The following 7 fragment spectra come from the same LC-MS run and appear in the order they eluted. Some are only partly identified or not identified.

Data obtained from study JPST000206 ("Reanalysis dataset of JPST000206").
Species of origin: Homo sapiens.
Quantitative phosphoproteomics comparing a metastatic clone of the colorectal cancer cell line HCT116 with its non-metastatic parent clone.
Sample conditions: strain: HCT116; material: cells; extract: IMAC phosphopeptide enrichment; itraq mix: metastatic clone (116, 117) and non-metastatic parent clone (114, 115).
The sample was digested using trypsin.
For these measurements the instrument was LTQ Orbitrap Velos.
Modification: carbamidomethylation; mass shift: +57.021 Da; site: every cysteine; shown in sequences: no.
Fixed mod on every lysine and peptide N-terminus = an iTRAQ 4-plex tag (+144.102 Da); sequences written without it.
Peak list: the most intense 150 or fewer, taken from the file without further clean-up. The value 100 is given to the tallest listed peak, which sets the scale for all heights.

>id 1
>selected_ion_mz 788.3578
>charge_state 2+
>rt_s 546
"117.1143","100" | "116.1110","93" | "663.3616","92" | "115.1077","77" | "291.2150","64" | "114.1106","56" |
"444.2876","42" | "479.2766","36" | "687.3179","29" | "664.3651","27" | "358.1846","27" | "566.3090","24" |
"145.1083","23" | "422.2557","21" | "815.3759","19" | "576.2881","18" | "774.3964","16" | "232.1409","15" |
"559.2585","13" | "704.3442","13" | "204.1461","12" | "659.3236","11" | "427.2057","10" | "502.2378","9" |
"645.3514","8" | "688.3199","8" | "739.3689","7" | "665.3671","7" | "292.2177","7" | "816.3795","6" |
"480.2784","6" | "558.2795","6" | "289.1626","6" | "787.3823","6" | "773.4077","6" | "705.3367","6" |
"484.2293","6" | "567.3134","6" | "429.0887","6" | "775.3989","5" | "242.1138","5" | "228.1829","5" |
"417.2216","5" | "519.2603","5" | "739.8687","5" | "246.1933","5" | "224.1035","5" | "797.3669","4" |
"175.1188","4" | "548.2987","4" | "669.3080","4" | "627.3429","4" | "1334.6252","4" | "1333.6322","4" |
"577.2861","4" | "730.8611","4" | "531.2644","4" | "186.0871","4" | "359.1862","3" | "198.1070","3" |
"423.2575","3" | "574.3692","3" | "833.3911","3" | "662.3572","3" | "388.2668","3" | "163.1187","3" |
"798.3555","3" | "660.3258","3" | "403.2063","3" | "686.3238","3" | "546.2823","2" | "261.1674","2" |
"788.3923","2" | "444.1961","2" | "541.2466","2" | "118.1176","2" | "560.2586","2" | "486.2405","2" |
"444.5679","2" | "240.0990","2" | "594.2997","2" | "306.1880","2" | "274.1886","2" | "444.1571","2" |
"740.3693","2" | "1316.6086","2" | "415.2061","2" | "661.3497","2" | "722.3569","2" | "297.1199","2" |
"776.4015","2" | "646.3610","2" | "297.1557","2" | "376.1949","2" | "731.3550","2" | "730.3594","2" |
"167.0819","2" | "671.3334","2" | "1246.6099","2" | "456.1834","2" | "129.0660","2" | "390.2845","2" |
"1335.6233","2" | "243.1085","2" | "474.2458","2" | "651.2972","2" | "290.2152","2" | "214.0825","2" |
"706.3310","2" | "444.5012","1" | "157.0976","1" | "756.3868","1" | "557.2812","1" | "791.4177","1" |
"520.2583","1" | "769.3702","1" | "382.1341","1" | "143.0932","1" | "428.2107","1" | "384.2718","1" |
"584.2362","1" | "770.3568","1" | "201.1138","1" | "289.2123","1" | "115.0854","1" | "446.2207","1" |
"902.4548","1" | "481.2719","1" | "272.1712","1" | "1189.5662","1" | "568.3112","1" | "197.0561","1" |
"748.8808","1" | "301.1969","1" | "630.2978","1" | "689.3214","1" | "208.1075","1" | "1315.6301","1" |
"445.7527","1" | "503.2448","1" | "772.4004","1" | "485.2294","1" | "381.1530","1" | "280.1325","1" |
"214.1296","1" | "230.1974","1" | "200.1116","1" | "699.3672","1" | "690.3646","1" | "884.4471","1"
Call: SGSS(+79.97)GGQQPSGMK
Confidence in the match: 85%
Competing matches: SGS(+79.97)SGGQQPSGMK 15%
PTMs: phosphorylation on S4
Species: Homo sapiens
Order taken from the database: S4-Q7
Labelled peaks, taking the likeliest candidate: 291.22 (y1), 422.26 (y2), 479.28 (y3), 566.31 (y4), 663.36 (y5), 791.42 (y6), 232.14 (b1), 289.16 (b2), 376.19 (b3), 274.19 (y1-NH3), 548.30 (y4-H2O), 645.35 (y5-H2O), 773.41 (y6-H2O), 774.40 (y6-NH3), 902.45 (y7-NH3), 1189.57 (y11-H3PO4), 358.18 (b3-H2O), 502.24 (b5-H3PO4), 559.26 (b6-H3PO4), 687.32 (b7-H3PO4), 815.38 (b8-H3PO4), 204.15 (a1), 261.17 (a2), 739.37 (parent-H3PO4(2+)), 186.09 (int. GQ), 224.10 (int. PSG-H2O), 242.11 (int. PSG), 243.11 (int. GGQ), 145.11 (intact tag), 114.11 (reporter), 115.11 (reporter), 116.11 (reporter), 117.11 (reporter), 118.12 (reporter M+1), 292.22 (y1 M+1), 359.19 (b3-H2O M+1), 423.26 (y2 M+1), 480.28 (y3 M+1), 503.24 (b5-H3PO4 M+1), 560.26 (b6-H3PO4 M+1), 567.31 (y4 M+1), 664.37 (y5 M+1), 665.37 (y5 M+2), 688.32 (b7-H3PO4 M+1), 689.32 (b7-H3PO4 M+2), 739.87 (parent-H3PO4(2+) M+1), 740.37 (parent-H3PO4(2+) M+2), 775.40 (y6-NH3 M+1), 776.40 (y6-NH3 M+2), 816.38 (b8-H3PO4 M+1)

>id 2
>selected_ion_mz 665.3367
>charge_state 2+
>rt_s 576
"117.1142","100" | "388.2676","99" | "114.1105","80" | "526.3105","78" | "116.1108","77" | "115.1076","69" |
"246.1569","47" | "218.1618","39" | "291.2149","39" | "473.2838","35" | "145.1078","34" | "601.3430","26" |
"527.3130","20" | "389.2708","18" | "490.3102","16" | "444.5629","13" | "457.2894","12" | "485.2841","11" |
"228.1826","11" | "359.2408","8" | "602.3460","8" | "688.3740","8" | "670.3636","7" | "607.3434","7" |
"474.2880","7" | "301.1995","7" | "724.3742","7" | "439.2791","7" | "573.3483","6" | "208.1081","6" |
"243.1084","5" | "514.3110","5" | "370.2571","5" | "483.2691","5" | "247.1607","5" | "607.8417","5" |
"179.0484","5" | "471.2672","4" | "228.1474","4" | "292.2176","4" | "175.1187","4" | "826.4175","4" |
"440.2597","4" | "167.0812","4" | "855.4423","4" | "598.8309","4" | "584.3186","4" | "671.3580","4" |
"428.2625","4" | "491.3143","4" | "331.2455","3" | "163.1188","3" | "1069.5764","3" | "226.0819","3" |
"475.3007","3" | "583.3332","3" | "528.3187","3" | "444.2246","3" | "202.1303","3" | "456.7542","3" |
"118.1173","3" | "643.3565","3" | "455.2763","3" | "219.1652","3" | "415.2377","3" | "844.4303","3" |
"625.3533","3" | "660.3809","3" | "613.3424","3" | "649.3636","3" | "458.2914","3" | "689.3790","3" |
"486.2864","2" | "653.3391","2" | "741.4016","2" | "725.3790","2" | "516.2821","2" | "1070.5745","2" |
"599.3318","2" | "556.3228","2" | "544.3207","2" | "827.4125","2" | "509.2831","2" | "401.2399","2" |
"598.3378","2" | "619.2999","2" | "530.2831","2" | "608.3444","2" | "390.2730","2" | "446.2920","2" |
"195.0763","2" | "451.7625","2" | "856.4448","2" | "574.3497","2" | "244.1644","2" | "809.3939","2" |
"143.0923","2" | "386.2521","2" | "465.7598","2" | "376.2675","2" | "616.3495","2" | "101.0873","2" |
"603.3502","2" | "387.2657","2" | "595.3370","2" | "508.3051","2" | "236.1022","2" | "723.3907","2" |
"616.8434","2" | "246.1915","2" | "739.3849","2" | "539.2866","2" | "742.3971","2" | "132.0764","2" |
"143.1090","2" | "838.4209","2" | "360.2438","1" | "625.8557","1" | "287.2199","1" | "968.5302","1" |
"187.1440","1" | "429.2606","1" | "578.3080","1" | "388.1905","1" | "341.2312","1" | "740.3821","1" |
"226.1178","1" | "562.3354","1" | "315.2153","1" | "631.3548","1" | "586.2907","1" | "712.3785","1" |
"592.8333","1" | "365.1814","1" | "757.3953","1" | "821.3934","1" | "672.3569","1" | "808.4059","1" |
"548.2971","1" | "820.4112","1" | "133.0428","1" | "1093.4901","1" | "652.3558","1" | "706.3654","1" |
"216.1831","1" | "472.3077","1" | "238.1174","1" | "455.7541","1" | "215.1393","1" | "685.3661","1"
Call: TLNQSS(+79.97)SPK
Confidence in the match: 50%
Competing matches: TLNQSSS(+79.97)PK 35%; TLNQS(+79.97)SSPK 15%
Species: Homo sapiens
Labelled peaks, taking the likeliest candidate: 291.21 (y1), 388.27 (y2), 475.30 (y3), 246.16 (b1), 359.24 (b2), 473.28 (b3), 601.34 (b4), 688.37 (b5), 370.26 (y2-H2O), 457.29 (y3-H2O), 544.32 (y4-H3PO4), 631.35 (y5-H3PO4), 341.23 (b2-H2O), 455.28 (b3-H2O), 583.33 (b4-H2O), 584.32 (b4-NH3), 670.36 (b5-H2O), 757.40 (b6-H3PO4), 844.43 (b7-H3PO4), 218.16 (a1), 331.25 (a2), 573.35 (a4), 660.38 (a5), 616.35 (parent-H3PO4(2+)), 243.11 (int. NQ), 145.11 (intact tag), 114.11 (reporter), 115.11 (reporter), 116.11 (reporter), 117.11 (reporter), 118.12 (reporter M+1), 219.17 (a1 M+1), 247.16 (b1 M+1), 292.22 (y1 M+1), 360.24 (b2 M+1), 389.27 (y2 M+1), 390.27 (y2 M+2), 458.29 (y3-H2O M+1), 474.29 (b3 M+1), 574.35 (a4 M+1), 602.35 (b4 M+1), 603.35 (b4 M+2), 689.38 (b5 M+1)

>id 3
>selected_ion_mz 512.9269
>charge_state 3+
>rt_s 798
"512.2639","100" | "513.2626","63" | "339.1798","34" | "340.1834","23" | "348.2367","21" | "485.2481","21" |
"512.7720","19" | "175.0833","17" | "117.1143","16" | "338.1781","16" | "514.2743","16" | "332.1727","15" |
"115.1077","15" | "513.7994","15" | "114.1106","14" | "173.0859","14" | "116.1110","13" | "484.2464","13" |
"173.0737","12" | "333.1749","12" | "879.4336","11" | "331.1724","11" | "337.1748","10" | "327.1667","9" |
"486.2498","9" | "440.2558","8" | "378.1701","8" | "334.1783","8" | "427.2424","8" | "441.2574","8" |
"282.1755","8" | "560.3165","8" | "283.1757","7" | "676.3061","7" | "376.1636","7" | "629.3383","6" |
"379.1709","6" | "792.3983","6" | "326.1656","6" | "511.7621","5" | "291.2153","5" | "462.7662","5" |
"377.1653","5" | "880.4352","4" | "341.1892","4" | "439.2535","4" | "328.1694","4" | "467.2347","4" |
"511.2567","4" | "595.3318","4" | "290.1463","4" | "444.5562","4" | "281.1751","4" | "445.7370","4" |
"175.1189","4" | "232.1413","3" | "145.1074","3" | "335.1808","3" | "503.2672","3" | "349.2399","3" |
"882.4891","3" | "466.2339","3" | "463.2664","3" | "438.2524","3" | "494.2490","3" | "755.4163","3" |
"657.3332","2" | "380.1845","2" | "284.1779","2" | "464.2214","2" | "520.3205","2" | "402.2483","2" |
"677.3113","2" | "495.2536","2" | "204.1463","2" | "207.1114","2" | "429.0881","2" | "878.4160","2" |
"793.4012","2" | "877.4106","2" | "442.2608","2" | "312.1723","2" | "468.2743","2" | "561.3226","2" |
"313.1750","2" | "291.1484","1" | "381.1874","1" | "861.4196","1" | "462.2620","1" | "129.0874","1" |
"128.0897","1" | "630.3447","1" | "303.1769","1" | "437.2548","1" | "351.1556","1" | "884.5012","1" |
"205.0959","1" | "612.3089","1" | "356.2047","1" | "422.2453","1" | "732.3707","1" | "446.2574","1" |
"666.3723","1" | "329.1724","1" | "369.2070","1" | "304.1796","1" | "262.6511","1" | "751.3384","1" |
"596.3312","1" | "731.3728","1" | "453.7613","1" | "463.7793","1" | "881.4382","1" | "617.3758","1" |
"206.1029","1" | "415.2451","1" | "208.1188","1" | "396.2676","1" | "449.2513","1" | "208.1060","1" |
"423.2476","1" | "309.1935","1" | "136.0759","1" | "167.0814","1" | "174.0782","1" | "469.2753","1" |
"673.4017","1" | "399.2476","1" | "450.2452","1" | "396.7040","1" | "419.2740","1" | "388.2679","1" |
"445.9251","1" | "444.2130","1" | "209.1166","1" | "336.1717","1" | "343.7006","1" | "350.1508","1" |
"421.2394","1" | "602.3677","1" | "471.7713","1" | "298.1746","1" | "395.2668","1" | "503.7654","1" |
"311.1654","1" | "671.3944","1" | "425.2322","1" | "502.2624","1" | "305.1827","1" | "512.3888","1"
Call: GPGAPAASS(+79.97)PTQK
Confidence in the match: 80%
Competing matches: GPGAPAAS(+79.97)SPTQK 10%
Species: Homo sapiens
Labelled peaks, taking the likeliest candidate: 291.22 (y1), 419.27 (y2), 520.32 (y3), 617.38 (y4), 309.19 (y4(2+)), 356.20 (b3), 427.24 (b4), 595.33 (b6), 666.37 (b7), 402.25 (y2-NH3), 343.70 (y5-H3PO4(2+)), 281.18 (b2-H2O), 399.25 (a4), 114.11 (reporter), 115.11 (reporter), 116.11 (reporter), 117.11 (reporter), 596.33 (b6 M+1)

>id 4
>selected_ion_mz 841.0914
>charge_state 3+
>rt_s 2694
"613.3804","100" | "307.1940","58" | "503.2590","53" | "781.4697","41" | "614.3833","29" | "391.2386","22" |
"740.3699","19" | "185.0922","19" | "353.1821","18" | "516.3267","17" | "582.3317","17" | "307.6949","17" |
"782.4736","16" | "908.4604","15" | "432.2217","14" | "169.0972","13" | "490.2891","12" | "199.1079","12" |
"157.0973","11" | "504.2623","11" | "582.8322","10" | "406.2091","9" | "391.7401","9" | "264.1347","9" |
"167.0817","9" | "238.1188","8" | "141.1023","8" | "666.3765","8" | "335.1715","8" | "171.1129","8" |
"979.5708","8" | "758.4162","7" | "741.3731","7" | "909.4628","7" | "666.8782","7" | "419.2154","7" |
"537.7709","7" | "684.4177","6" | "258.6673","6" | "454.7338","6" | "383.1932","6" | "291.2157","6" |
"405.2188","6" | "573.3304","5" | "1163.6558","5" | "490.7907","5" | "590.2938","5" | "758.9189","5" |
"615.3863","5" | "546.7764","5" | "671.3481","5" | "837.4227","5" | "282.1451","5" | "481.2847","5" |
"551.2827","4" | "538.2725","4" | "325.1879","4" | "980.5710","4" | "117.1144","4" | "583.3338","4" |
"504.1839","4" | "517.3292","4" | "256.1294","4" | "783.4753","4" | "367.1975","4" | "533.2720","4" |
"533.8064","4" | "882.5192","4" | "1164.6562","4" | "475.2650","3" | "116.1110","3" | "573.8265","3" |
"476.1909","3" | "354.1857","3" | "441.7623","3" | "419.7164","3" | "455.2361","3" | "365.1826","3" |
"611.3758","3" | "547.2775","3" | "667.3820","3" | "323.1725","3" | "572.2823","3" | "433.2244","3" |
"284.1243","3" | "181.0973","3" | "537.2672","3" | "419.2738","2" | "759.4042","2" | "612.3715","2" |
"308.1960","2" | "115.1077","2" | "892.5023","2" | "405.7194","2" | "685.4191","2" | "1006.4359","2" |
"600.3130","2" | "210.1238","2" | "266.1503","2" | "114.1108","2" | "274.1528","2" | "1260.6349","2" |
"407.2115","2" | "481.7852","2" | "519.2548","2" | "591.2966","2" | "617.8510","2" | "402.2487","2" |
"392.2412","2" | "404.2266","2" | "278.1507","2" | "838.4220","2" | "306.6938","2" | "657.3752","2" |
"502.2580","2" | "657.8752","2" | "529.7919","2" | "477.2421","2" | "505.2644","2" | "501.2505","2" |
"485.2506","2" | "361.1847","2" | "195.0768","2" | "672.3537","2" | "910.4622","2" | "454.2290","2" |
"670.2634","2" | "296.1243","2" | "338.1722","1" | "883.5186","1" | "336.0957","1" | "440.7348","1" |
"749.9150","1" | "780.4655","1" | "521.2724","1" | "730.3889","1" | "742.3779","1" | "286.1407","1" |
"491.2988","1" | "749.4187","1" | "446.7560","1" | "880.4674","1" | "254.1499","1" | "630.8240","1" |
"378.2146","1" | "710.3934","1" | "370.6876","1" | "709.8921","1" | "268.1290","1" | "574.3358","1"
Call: ESAAPAS(+79.97)PAPSPAPSPTPAPPQK
Confidence in the match: 99%
PTMs: phosphorylation on S7
Species: Homo sapiens
Order taken from the database: S7-A9
Labelled peaks: 291.22 (y1), 419.27 (y2), 516.33 (y3), 258.67 (y3(2+)), 613.38 (y4), 307.19 (y4(2+)), 684.42 (y5), 781.47 (y6), 391.24 (y6(2+)), 882.52 (y7), 441.76 (y7(2+)), 979.57 (y8), 490.29 (y8(2+)), 533.81 (y9(2+)), 1163.66 (y10), 582.33 (y10(2+)), 617.85 (y11(2+)), 666.38 (y12(2+)), 709.89 (y13(2+)), 758.42 (y14(2+)), 274.15 (b1), 361.18 (b2), 432.22 (b3), 503.26 (b4), 600.31 (b5), 671.35 (b6), 1006.44 (b9), 402.25 (y2-NH3), 481.28 (y8-H2O(2+)), 573.33 (y10-H2O(2+)), 657.38 (y12-H2O(2+)), 749.42 (y14-H2O(2+)), 485.25 (b4-H2O), 740.37 (b7-H3PO4), 837.42 (b8-H3PO4), 908.46 (b9-H3PO4), 1260.63 (b13-H3PO4), 404.23 (a3), 475.27 (a4), 141.10 (int. AP-CO), 157.10 (int. PS-CO), 167.08 (int. PS-H2O), 169.10 (int. AP), 171.11 (int. PT-CO), 181.10 (int. PT-H2O), 185.09 (int. PS), 199.11 (int. PT), 238.12 (int. APS-H2O), 256.13 (int. APS), 264.13 (int. PSP-H2O), 266.15 (int. PAP), 268.13 (int. SPT-H2O), 282.15 (int. PSP), 286.14 (int. SPT), 323.17 (int. PPQ), 336.10 (int. PAS(+79.97)), 353.18 (int. PAPS), 367.20 (int. PTPA), 383.19 (int. PSPT), 504.18 (int. PAS(+79.97)PA), 521.27 (int. PAPSPA), 537.27 (int. PSPAPS), 551.28 (int. PAPSPT), 114.11 (reporter), 115.11 (reporter), 116.11 (reporter), 117.11 (reporter), 307.69 (y4(2+) M+1), 308.20 (y4(2+) M+2), 354.19 (int. PAPS M+1), 391.74 (y6(2+) M+1), 392.24 (y6(2+) M+2), 433.22 (b3 M+1), 481.79 (y8-H2O(2+) M+1), 490.79 (y8(2+) M+1), 504.26 (b4 M+1), 505.26 (b4 M+2), 517.33 (y3 M+1), 573.83 (y10-H2O(2+) M+1), 582.83 (y10(2+) M+1), 583.33 (y10(2+) M+2), 614.38 (y4 M+1), 615.39 (y4 M+2), 657.88 (y12-H2O(2+) M+1), 666.88 (y12(2+) M+1), 667.38 (y12(2+) M+2), 672.35 (b6 M+1), 685.42 (y5 M+1), 710.39 (y13(2+) M+1), 741.37 (b7-H3PO4 M+1), 742.38 (b7-H3PO4 M+2), 749.92 (y14-H2O(2+) M+1), 758.92 (y14(2+) M+1), 782.47 (y6 M+1), 783.48 (y6 M+2), 838.42 (b8-H3PO4 M+1), 883.52 (y7 M+1), 909.46 (b9-H3PO4 M+1), 910.46 (b9-H3PO4 M+2), 980.57 (y8 M+1), 1164.66 (y10 M+1)

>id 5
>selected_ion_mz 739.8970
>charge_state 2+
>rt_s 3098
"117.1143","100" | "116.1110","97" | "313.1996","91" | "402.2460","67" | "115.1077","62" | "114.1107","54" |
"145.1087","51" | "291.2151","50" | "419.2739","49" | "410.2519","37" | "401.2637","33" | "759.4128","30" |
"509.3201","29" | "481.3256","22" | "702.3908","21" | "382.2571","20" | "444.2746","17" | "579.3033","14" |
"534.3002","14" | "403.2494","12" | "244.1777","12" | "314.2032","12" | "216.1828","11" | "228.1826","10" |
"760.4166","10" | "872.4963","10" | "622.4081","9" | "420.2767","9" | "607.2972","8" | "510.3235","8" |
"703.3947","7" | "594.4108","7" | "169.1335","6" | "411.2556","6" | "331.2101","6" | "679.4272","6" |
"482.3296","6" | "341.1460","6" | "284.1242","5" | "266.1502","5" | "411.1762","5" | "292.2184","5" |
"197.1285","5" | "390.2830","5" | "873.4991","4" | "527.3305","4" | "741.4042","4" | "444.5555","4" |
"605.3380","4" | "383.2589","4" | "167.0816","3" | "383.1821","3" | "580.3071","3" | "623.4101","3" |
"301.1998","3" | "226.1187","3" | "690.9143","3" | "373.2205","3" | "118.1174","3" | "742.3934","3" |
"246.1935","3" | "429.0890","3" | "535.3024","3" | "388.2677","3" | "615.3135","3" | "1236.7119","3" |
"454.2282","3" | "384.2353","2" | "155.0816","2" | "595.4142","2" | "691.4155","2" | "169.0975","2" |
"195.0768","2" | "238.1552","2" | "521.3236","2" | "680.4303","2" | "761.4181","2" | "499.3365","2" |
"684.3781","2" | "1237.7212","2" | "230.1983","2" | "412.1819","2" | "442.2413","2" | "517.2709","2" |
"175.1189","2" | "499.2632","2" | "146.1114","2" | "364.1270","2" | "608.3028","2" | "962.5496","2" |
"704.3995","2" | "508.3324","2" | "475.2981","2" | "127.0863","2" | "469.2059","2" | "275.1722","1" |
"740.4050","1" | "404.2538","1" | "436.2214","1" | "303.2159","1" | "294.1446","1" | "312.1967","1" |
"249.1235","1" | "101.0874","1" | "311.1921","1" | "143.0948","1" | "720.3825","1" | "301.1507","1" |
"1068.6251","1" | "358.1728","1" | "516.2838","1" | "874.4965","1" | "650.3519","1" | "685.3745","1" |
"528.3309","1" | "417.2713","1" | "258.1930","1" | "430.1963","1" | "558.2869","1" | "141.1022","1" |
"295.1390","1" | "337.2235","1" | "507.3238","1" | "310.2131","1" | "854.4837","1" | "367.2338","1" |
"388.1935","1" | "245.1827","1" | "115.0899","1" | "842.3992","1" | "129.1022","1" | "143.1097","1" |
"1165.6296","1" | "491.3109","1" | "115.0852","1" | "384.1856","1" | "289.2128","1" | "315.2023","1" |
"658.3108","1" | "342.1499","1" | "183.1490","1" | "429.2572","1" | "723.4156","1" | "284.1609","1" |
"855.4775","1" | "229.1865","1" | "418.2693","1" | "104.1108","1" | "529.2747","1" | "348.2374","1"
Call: VS(+79.97)PVLGPADQK
Confidence in the match: 99%
PTMs: phosphorylation on S2
Species: Homo sapiens
Order taken from the database: P3-V4
Labelled peaks: 291.22 (y1), 419.27 (y2), 534.30 (y3), 605.34 (y4), 702.39 (y5), 759.41 (y6), 872.50 (y7), 1068.63 (y9), 244.18 (b1), 411.18 (b2), 607.30 (b4), 720.38 (b5), 401.26 (y2-H2O), 402.25 (y2-NH3), 517.27 (y3-NH3), 684.38 (y5-H2O), 854.48 (y7-H2O), 313.20 (b2-H3PO4), 410.25 (b3-H3PO4), 509.32 (b4-H3PO4), 622.41 (b5-H3PO4), 679.43 (b6-H3PO4), 962.55 (b9-H3PO4), 216.18 (a1), 383.18 (a2), 579.30 (a4), 690.91 (parent-H3PO4(2+)), 127.09 (int. GP-CO), 141.10 (int. PA-CO), 155.08 (int. GP), 169.10 (int. PA), 169.13 (int. PV-CO), 197.13 (int. PV), 226.12 (int. GPA), 284.12 (int. PAD), 310.21 (int. PVL), 341.15 (int. GPAD), 364.13 (int. S(+79.97)PV), 367.23 (int. PVLG), 412.18 (int. PADQ), 145.11 (intact tag), 114.11 (reporter), 115.11 (reporter), 116.11 (reporter), 117.11 (reporter), 118.12 (reporter M+1), 146.11 (intact tag M+1), 245.18 (b1 M+1), 292.22 (y1 M+1), 314.20 (b2-H3PO4 M+1), 342.15 (int. GPAD M+1), 384.19 (a2 M+1), 403.25 (y2-NH3 M+1), 404.25 (y2-NH3 M+2), 411.26 (b3-H3PO4 M+1), 420.28 (y2 M+1), 510.32 (b4-H3PO4 M+1), 535.30 (y3 M+1), 580.31 (a4 M+1), 608.30 (b4 M+1), 623.41 (b5-H3PO4 M+1), 680.43 (b6-H3PO4 M+1), 691.42 (parent-H3PO4(2+) M+1), 703.39 (y5 M+1), 704.40 (y5 M+2), 760.42 (y6 M+1), 761.42 (y6 M+2), 873.50 (y7 M+1), 874.50 (y7 M+2)

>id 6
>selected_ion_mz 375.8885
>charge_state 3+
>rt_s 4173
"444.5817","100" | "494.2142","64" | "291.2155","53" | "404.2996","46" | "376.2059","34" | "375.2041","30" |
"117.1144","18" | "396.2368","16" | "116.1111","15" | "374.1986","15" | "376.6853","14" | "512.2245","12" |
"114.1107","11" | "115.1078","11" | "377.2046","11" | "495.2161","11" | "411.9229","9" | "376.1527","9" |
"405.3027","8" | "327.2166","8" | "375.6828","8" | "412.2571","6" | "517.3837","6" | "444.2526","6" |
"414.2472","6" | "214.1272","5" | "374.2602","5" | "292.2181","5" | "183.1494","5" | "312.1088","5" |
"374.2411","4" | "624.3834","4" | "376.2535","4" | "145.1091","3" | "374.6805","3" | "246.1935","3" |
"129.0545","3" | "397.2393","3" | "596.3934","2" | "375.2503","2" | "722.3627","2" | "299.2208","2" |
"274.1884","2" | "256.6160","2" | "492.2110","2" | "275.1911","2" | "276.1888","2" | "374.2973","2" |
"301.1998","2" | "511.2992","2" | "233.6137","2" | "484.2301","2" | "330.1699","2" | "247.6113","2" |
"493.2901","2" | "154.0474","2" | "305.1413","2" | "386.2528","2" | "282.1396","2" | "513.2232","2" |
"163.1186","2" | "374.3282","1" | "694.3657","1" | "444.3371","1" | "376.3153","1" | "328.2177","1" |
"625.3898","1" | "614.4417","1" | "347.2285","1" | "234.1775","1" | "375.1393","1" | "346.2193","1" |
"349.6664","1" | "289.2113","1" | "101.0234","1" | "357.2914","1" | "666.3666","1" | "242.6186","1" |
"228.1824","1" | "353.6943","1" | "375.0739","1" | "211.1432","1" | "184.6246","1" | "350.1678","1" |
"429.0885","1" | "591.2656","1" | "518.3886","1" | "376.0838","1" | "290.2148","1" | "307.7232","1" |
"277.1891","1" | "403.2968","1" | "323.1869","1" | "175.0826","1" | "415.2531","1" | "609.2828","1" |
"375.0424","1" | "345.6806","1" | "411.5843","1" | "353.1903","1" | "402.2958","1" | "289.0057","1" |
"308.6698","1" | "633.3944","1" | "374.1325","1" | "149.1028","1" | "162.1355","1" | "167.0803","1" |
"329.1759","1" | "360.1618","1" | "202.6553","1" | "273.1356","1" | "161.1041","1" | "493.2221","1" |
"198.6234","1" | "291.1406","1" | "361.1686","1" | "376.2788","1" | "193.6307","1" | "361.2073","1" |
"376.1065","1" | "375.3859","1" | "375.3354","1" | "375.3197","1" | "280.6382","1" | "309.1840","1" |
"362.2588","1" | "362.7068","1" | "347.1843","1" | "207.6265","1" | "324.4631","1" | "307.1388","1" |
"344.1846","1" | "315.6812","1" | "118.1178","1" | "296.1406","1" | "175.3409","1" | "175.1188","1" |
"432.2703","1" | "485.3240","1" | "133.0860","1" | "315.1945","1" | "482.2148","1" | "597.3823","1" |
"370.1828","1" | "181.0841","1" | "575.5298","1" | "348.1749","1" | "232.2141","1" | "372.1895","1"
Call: S(+79.97)LSPLIK
Confidence in the match: 99%
PTMs: phosphorylation on S1
Species: Homo sapiens
Order taken from the database: L2-S3
Labelled peaks: 291.22 (y1), 404.30 (y2), 202.66 (y2(2+)), 517.38 (y3), 614.44 (y4), 307.72 (y4(2+)), 312.11 (b1), 512.22 (b3), 609.28 (b4), 722.36 (b5), 274.19 (y1-NH3), 327.22 (b2-H3PO4), 414.25 (b3-H3PO4), 494.21 (b3-H2O), 511.30 (b4-H3PO4), 591.27 (b4-H2O), 624.38 (b5-H3PO4), 484.23 (a3), 694.37 (a5), 183.15 (int. PL-CO), 211.14 (int. PL), 145.11 (intact tag), 114.11 (reporter), 115.11 (reporter), 116.11 (reporter), 117.11 (reporter), 118.12 (reporter M+1), 292.22 (y1 M+1), 328.22 (b2-H3PO4 M+1), 405.30 (y2 M+1), 415.25 (b3-H3PO4 M+1), 495.22 (b3-H2O M+1), 513.22 (b3 M+1), 518.39 (y3 M+1), 625.39 (b5-H3PO4 M+1)

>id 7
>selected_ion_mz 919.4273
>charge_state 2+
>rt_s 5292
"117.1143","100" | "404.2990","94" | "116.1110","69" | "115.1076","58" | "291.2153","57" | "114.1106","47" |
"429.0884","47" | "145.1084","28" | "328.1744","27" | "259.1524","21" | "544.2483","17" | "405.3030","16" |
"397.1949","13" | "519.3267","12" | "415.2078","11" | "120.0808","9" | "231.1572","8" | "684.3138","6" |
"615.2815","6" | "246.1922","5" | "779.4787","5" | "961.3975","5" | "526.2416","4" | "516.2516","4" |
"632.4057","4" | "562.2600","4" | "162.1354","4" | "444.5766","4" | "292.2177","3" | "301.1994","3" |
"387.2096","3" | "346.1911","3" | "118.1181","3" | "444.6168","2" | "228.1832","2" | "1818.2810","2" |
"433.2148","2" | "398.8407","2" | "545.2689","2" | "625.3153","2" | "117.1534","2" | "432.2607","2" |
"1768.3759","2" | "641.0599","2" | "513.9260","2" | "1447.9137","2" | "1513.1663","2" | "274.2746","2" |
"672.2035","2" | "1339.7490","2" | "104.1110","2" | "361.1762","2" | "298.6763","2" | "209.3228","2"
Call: NSSEAS(+79.97)SGDFLDLK
Confidence in the match: 60%
Competing matches: NSSEASS(+79.97)GDFLDLK 30%; NSS(+79.97)EASSGDFLDLK 5%
Species: Homo sapiens
Labelled peaks, taking the likeliest candidate: 291.22 (y1), 404.30 (y2), 519.33 (y3), 632.41 (y4), 779.48 (y5), 259.15 (b1), 433.21 (b3), 562.26 (b4), 328.17 (b2-H2O), 415.21 (b3-H2O), 544.25 (b4-H2O), 615.28 (b5-H2O), 961.40 (b9-H3PO4), 231.16 (a1), 120.08 (immonium F), 145.11 (intact tag), 114.11 (reporter), 115.11 (reporter), 116.11 (reporter), 117.11 (reporter), 118.12 (reporter M+1), 292.22 (y1 M+1), 405.30 (y2 M+1)